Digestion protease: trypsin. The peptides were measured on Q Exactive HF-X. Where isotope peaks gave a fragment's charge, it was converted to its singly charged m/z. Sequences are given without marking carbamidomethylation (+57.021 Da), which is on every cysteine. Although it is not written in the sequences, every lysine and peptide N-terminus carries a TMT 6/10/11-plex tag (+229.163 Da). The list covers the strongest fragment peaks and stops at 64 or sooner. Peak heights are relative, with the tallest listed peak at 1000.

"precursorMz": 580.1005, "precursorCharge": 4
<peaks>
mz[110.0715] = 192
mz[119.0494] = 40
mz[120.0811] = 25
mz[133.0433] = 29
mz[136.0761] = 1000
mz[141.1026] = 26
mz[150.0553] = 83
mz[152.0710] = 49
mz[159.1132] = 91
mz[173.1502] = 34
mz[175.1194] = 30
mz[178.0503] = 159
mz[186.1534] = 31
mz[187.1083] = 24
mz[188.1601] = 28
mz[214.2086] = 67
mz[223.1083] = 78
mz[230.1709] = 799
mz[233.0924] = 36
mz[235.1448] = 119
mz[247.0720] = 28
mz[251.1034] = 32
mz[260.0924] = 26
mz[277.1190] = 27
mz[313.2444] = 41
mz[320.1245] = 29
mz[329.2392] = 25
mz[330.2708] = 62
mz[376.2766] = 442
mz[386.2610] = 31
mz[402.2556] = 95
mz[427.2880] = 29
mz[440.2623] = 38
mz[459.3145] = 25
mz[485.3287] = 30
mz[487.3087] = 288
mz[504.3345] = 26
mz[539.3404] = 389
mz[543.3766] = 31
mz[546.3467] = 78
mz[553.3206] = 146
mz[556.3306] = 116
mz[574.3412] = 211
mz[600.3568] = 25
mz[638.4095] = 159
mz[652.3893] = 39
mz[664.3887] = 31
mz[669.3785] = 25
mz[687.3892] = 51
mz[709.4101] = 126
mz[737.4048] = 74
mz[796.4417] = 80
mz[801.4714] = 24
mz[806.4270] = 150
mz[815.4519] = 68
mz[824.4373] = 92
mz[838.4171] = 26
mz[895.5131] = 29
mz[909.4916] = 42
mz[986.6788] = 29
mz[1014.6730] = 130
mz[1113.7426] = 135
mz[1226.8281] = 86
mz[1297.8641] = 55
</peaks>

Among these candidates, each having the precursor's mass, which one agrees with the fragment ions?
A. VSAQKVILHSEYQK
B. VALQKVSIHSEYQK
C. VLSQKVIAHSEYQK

C (VLSQKVIAHSEYQK). Matched b and y ions stand at 6 for A, 5 for B and 8 for C.

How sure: confident
Matched peaks:
ion	m/z
imm(H)	110.0715
imm(Y)	136.0761
whole tag	230.1709
b1	329.2392
y1	376.2766
y2-NH3	487.3087
y2	504.3345
y4	796.4417
a5	986.6788
b5	1014.6730
b6	1113.7426
b7	1226.8281
b8	1297.8641